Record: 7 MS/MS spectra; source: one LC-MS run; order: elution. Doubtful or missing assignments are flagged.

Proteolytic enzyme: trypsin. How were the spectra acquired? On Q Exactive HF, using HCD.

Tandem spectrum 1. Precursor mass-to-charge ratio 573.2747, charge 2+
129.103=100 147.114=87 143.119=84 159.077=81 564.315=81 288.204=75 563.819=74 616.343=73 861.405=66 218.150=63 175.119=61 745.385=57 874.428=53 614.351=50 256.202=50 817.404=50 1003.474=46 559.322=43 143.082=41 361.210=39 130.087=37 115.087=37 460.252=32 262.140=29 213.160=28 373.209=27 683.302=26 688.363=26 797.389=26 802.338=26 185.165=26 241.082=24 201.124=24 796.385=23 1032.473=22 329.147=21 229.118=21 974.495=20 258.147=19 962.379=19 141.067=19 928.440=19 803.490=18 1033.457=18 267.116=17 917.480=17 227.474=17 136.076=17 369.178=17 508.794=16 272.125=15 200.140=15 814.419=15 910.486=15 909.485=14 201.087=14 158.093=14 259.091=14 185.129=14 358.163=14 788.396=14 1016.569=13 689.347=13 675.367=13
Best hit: AAEEEGVD[Carbamidomethyl]IR
Confidence in the match: 70%
Other possibilities: none
Fragment matches:
129.103=100[none] 147.114=87[none] 143.119=84[none] 159.077=81[none] 564.315=81[none] 288.204=75[y2] 563.819=74[none] 616.343=73[y5] 861.405=66[none] 218.150=63[none] 175.119=61[y1] 745.385=57[y6] 874.428=53[y7] 614.351=50[none] 256.202=50[none] 817.404=50[none] 1003.474=46[y8] 559.322=43[y4] 143.082=41[b2] 361.210=39[none] 130.087=37[none] 115.087=37[a2] 460.252=32[y3] 262.140=29[none] 213.160=28[none] 373.209=27[none] 683.302=26[none] 688.363=26[none] 797.389=26[none] 802.338=26[none] 185.165=26[none] 241.082=24[none] 201.124=24[none] 796.385=23[none] 1032.473=22[none] 329.147=21[int. GVD[Carbamidomethyl]] 229.118=21[none] 974.495=20[none] 258.147=19[none] 962.379=19[none] 141.067=19[none] 928.440=19[none] 803.490=18[none] 1033.457=18[none] 267.116=17[none] 917.480=17[none] 227.474=17[none] 136.076=17[none] 369.178=17[none] 508.794=16[none] 272.125=15[b3] 200.140=15[none] 814.419=15[none] 910.486=15[none] 909.485=14[none] 201.087=14[none] 158.093=14[y1-NH3] 259.091=14[none] 185.129=14[none] 358.163=14[none] 788.396=14[none] 1016.569=13[none] 689.347=13[none] 675.367=13[none]

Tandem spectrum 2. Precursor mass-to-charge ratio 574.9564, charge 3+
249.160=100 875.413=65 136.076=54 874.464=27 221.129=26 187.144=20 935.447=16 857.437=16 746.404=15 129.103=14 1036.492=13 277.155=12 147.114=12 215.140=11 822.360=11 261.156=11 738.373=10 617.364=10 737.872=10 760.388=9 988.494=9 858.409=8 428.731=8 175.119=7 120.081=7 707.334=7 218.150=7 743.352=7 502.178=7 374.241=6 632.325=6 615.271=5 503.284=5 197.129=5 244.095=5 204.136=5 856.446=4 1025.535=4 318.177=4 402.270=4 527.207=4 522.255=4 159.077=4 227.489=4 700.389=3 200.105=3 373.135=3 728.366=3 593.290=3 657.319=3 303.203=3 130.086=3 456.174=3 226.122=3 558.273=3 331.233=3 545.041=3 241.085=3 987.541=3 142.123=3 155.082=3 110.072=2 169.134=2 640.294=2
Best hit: TFTGPH[Carbamidomethyl]GGGGPGSGPVGVK
Confidence in the match: 25%
Other possibilities: [Carbamidomethyl]-TFTGPHGGGGPGSGPVGVK (10%)
Too few site-determining ions to place the modification firmly.
Fragment matches (best match):
249.160=100[none] 875.413=65[none] 136.076=54[none] 874.464=27[none] 221.129=26[a2] 187.144=20[none] 935.447=16[none] 857.437=16[none] 746.404=15[none] 129.103=14[y1-H2O] 1036.492=13[none] 277.155=12[none] 147.114=12[y1] 215.140=11[none] 822.360=11[none] 261.156=11[none] 738.373=10[y17++ iso1] 617.364=10[none] 737.872=10[y17++] 760.388=9[none] 988.494=9[none] 858.409=8[none] 428.731=8[none] 175.119=7[none] 120.081=7[imm(F)] 707.334=7[none] 218.150=7[none] 743.352=7[none] 502.178=7[none] 374.241=6[none] 632.325=6[none] 615.271=5[none] 503.284=5[none] 197.129=5[none] 244.095=5[none] 204.136=5[none] 856.446=4[none] 1025.535=4[y13] 318.177=4[none] 402.270=4[y4] 527.207=4[none] 522.255=4[none] 159.077=4[none] 227.489=4[none] 700.389=3[y8] 200.105=3[none] 373.135=3[none] 728.366=3[none] 593.290=3[none] 657.319=3[none] 303.203=3[y3] 130.086=3[y1-NH3] 456.174=3[none] 226.122=3[none] 558.273=3[none] 331.233=3[none] 545.041=3[none] 241.085=3[none] 987.541=3[none] 142.123=3[none] 155.082=3[none] 110.072=2[imm(H)] 169.134=2[none] 640.294=2[none]

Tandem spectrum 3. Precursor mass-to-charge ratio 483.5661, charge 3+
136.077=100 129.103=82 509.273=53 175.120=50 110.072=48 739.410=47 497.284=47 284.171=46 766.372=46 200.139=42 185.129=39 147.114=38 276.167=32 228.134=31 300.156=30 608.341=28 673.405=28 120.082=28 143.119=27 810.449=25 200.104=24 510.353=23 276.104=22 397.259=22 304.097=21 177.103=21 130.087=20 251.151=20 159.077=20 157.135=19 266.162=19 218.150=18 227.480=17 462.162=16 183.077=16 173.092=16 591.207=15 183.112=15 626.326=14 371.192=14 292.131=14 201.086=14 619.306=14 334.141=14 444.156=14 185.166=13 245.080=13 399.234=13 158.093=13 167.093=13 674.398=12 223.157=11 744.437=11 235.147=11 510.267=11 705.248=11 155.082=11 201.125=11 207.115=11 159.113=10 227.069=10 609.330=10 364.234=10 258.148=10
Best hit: [Carbamyl]-MEGTENAYLLHK
Confidence in the match: 85%
Other possibilities: none
Calculated monoisotopic mass: 1447.6766 Da
Share of listed intensity explained: 34%
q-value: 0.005
Fragment matches:
136.077=100[imm(Y)] 129.103=82[y1-H2O] 509.273=53[none] 175.120=50[none] 110.072=48[imm(H)] 739.410=47[none] 497.284=47[none] 284.171=46[y2] 766.372=46[none] 200.139=42[none] 185.129=39[none] 147.114=38[y1] 276.167=32[none] 228.134=31[none] 300.156=30[none] 608.341=28[none] 673.405=28[y5] 120.082=28[none] 143.119=27[none] 810.449=25[none] 200.104=24[none] 510.353=23[none] 276.104=22[a2] 397.259=22[y3] 304.097=21[b2] 177.103=21[none] 130.087=20[y1-NH3] 251.151=20[none] 159.077=20[none] 157.135=19[none] 266.162=19[y2-H2O] 218.150=18[none] 227.480=17[none] 462.162=16[b4] 183.077=16[none] 173.092=16[none] 591.207=15[b5] 183.112=15[none] 626.326=14[none] 371.192=14[none] 292.131=14[none] 201.086=14[none] 619.306=14[none] 334.141=14[none] 444.156=14[b4-H2O] 185.166=13[none] 245.080=13[none] 399.234=13[none] 158.093=13[none] 167.093=13[none] 674.398=12[none] 223.157=11[none] 744.437=11[y6] 235.147=11[none] 510.267=11[none] 705.248=11[b6] 155.082=11[none] 201.125=11[none] 207.115=11[none] 159.113=10[none] 227.069=10[none] 609.330=10[none] 364.234=10[int. LLH] 258.148=10[none]

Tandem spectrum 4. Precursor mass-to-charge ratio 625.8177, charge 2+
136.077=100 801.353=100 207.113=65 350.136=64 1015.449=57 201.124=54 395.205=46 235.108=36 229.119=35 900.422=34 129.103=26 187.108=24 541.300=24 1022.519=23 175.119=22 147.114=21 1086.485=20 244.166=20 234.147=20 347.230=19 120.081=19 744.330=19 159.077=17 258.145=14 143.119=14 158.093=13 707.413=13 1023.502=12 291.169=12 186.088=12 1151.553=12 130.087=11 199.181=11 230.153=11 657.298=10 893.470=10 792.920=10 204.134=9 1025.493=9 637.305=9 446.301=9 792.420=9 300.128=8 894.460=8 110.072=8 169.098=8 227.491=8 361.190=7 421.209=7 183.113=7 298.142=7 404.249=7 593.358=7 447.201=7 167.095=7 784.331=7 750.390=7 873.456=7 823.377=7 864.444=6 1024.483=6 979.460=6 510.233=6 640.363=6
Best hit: VEEE[Carbamidomethyl]NFVLSK
Confidence in the match: 70%
Other possibilities: none
Fragment matches:
136.077=100[none] 801.353=100[none] 207.113=65[none] 350.136=64[none] 1015.449=57[none] 201.124=54[a2] 395.205=46[none] 235.108=36[none] 229.119=35[b2] 900.422=34[none] 129.103=26[y1-H2O] 187.108=24[none] 541.300=24[none] 1022.519=23[y8] 175.119=22[none] 147.114=21[y1] 1086.485=20[none] 244.166=20[none] 234.147=20[y2] 347.230=19[y3] 120.081=19[imm(F)] 744.330=19[none] 159.077=17[none] 258.145=14[none] 143.119=14[none] 158.093=13[none] 707.413=13[y6] 1023.502=12[none] 291.169=12[none] 186.088=12[none] 1151.553=12[y9] 130.087=11[y1-NH3] 199.181=11[none] 230.153=11[none] 657.298=10[none] 893.470=10[y7] 792.920=10[none] 204.134=9[none] 1025.493=9[none] 637.305=9[none] 446.301=9[y4] 792.420=9[none] 300.128=8[none] 894.460=8[none] 110.072=8[none] 169.098=8[none] 227.491=8[none] 361.190=7[int. NFV] 421.209=7[none] 183.113=7[none] 298.142=7[none] 404.249=7[none] 593.358=7[y5] 447.201=7[none] 167.095=7[none] 784.331=7[none] 750.390=7[none] 873.456=7[none] 823.377=7[none] 864.444=6[none] 1024.483=6[none] 979.460=6[none] 510.233=6[none] 640.363=6[none]

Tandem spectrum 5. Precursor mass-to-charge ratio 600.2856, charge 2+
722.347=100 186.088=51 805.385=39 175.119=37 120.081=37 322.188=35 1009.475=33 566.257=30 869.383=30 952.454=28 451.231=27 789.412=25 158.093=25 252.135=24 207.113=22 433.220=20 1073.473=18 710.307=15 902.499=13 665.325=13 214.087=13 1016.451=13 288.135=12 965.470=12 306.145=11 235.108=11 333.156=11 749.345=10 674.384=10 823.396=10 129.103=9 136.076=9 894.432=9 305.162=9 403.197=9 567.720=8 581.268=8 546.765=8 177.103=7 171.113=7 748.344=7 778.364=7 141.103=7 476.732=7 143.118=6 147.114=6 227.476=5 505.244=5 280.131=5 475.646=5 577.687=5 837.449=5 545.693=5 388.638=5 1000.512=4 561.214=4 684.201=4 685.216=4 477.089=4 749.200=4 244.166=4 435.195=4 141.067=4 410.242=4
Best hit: SFAAIEAYD[Carbamidomethyl]R
Confidence in the match: 70%
Other possibilities: none
Fragment matches:
722.347=100[none] 186.088=51[none] 805.385=39[y6-H2O] 175.119=37[y1] 120.081=37[imm(F)] 322.188=35[none] 1009.475=33[none] 566.257=30[none] 869.383=30[none] 952.454=28[none] 451.231=27[none] 789.412=25[none] 158.093=25[y1-NH3] 252.135=24[none] 207.113=22[a2] 433.220=20[none] 1073.473=18[none] 710.307=15[y5] 902.499=13[none] 665.325=13[none] 214.087=13[none] 1016.451=13[none] 288.135=12[b3-H2O] 965.470=12[y8] 306.145=11[b3] 235.108=11[b2] 333.156=11[none] 749.345=10[none] 674.384=10[none] 823.396=10[y6] 129.103=9[none] 136.076=9[imm(Y)] 894.432=9[y7] 305.162=9[none] 403.197=9[y6-H2O++] 567.720=8[none] 581.268=8[y4] 546.765=8[none] 177.103=7[none] 171.113=7[none] 748.344=7[none] 778.364=7[none] 141.103=7[none] 476.732=7[none] 143.118=6[none] 147.114=6[none] 227.476=5[none] 505.244=5[none] 280.131=5[none] 475.646=5[none] 577.687=5[none] 837.449=5[none] 545.693=5[none] 388.638=5[none] 1000.512=4[none] 561.214=4[none] 684.201=4[none] 685.216=4[none] 477.089=4[none] 749.200=4[none] 244.166=4[none] 435.195=4[none] 141.067=4[none] 410.242=4[none]

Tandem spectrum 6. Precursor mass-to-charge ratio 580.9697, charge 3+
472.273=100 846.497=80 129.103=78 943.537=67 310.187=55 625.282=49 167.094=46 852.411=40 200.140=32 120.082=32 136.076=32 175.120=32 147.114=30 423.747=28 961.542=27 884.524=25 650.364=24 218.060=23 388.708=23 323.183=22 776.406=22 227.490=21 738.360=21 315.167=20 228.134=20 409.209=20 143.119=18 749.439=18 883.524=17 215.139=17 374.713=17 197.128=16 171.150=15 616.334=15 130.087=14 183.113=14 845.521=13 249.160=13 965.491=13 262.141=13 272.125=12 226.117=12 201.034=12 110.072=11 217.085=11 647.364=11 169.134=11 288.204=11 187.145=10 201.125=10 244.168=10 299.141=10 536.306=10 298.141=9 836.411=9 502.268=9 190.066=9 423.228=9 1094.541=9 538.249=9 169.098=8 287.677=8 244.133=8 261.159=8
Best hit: H[Carbamidomethyl]KPAGVEINISEFDK
Confidence in the match: 60%
Other possibilities: [Carbamidomethyl]-HKPAGVEINISEFDK (10%)
Too few site-determining ions to place the modification firmly.
Fragment matches (best match):
472.273=100[none] 846.497=80[none] 129.103=78[y1-H2O] 943.537=67[none] 310.187=55[none] 625.282=49[y5] 167.094=46[a1] 852.411=40[y7] 200.140=32[none] 120.082=32[imm(F)] 136.076=32[none] 175.120=32[none] 147.114=30[y1] 423.747=28[none] 961.542=27[none] 884.524=25[none] 650.364=24[none] 218.060=23[none] 388.708=23[b7++] 323.183=22[b2] 776.406=22[b7] 227.490=21[none] 738.360=21[y6] 315.167=20[int. NIS] 228.134=20[int. AGV] 409.209=20[y3] 143.119=18[none] 749.439=18[none] 883.524=17[none] 215.139=17[none] 374.713=17[none] 197.128=16[none] 171.150=15[none] 616.334=15[none] 130.087=14[y1-NH3] 183.113=14[none] 845.521=13[none] 249.160=13[none] 965.491=13[y8] 262.141=13[y2] 272.125=12[none] 226.117=12[int. PAG] 201.034=12[none] 110.072=11[imm(H)] 217.085=11[none] 647.364=11[b6] 169.134=11[none] 288.204=11[none] 187.145=10[none] 201.125=10[none] 244.168=10[none] 299.141=10[none] 536.306=10[none] 298.141=9[none] 836.411=9[none] 502.268=9[b9++] 190.066=9[none] 423.228=9[none] 1094.541=9[y9] 538.249=9[y4] 169.098=8[none] 287.677=8[none] 244.133=8[y2-H2O] 261.159=8[none]

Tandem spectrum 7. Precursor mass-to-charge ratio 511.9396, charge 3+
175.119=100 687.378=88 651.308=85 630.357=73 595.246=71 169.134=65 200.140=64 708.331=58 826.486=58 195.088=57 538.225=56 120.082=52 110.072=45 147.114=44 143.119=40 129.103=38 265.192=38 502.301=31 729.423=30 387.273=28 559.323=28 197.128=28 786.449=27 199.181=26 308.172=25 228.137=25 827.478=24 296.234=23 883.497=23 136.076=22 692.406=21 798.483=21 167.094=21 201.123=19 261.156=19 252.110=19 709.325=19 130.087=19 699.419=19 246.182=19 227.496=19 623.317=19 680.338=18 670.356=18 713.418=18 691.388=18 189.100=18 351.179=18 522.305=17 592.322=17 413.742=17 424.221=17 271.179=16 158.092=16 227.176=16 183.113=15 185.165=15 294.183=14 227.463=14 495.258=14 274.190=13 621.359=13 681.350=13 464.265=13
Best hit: GHLDD[Carbamidomethyl]IPVQDIVR
Confidence in the match: 30%
Other possibilities: GHLD[Carbamidomethyl]DIPVQDIVR (25%); GHLDDIPVQD[Carbamidomethyl]IVR (5%)
Too few site-determining ions to place the modification firmly.
Fragment matches (best match):
175.119=100[y1] 687.378=88[none] 651.308=85[none] 630.357=73[y5] 595.246=71[b5] 169.134=65[none] 200.140=64[none] 708.331=58[b6] 826.486=58[y7] 195.088=57[b2] 538.225=56[int. HLDD[Carbamidomethyl]] 120.082=52[none] 110.072=45[imm(H)] 147.114=44[none] 143.119=40[none] 129.103=38[none] 265.192=38[none] 502.301=31[y4] 729.423=30[y6] 387.273=28[y3] 559.323=28[none] 197.128=28[none] 786.449=27[none] 199.181=26[none] 308.172=25[b3] 228.137=25[none] 827.478=24[none] 296.234=23[none] 883.497=23[none] 136.076=22[none] 692.406=21[none] 798.483=21[none] 167.094=21[a2] 201.123=19[none] 261.156=19[none] 252.110=19[none] 709.325=19[none] 130.087=19[none] 699.419=19[none] 246.182=19[none] 227.496=19[none] 623.317=19[none] 680.338=18[b12++] 670.356=18[y11++] 713.418=18[none] 691.388=18[none] 189.100=18[none] 351.179=18[none] 522.305=17[none] 592.322=17[none] 413.742=17[y7++] 424.221=17[none] 271.179=16[none] 158.092=16[y1-NH3] 227.176=16[none] 183.113=15[none] 185.165=15[none] 294.183=14[none] 227.463=14[none] 495.258=14[none] 274.190=13[y2] 621.359=13[none] 681.350=13[none] 464.265=13[none]